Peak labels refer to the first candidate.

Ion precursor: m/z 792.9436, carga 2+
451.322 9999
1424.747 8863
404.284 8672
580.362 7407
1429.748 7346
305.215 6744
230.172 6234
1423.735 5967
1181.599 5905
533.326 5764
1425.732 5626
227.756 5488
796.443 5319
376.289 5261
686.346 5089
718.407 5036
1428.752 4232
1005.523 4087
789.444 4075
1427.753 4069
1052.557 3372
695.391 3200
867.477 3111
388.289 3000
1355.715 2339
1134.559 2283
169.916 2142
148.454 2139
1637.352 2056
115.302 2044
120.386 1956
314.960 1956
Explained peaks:
- y1 +K[TMTpro], 451.32
- y2 +E, 580.36
- y3 +D, 695.39
- y4 +T, 796.44
- y5 +A, 867.48
- y7 +GQ, 1052.56
- y8 +E, 1181.60
- b1 +[TMTpro]-V, 404.28
- b2 +E, 533.33
- b4 +GQ, 718.41
- b5 +A, 789.44
- b7 +TD, 1005.52
- b8 +E, 1134.56
- a1, 376.29
- intact tag, 305.22
Call: [TMTpro]-VEGQATDEK[TMTpro]
Confidence in the match: almost certain, 99%
Elemental formula: C55[13C]14H115N13[15N]4O24; Precursor mass error: +4.7 ppm; Explained intensity: 53%; Bond coverage: 7 of 8; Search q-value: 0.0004; Stretches of unproven order: G3-Q4

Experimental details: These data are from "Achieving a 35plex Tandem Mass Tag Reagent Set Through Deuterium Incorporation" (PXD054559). Taxon: Homo sapiens. Conditions of this sample: material: cells. Protein cleavage by trypsin. The data were collected using HCD fragmentation.